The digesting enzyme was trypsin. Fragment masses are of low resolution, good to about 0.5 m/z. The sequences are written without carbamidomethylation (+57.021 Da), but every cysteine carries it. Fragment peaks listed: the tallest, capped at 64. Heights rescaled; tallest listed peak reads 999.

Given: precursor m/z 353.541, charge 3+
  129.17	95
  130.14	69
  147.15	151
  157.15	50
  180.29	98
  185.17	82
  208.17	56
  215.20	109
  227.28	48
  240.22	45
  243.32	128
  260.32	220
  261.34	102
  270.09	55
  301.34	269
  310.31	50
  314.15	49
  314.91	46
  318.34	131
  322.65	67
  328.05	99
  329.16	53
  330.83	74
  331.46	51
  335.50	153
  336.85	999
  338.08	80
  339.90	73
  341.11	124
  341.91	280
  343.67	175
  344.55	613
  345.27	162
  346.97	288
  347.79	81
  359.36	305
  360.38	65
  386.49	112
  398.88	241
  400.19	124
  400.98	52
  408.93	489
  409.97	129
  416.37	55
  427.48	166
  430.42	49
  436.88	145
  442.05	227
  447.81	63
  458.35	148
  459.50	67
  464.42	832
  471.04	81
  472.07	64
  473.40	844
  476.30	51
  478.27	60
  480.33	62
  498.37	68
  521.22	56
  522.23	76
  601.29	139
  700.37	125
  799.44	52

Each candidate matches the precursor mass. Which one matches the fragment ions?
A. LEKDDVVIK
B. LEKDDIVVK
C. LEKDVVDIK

A, LEKDDVVIK.

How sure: firm, 99%
Peak assignments: 129.17 y1-H2O, 147.15 y1, 180.29 y3++, 215.20 a2, 260.32 y2, 301.34 b5++, 341.91 b6-H2O++, 344.55 y6++, 359.36 y3, 360.38 y3 M+1, 408.93 y7++, 458.35 y4, 464.42 y8-H2O++, 473.40 y8++, 601.29 b5, 700.37 b6, 799.44 b7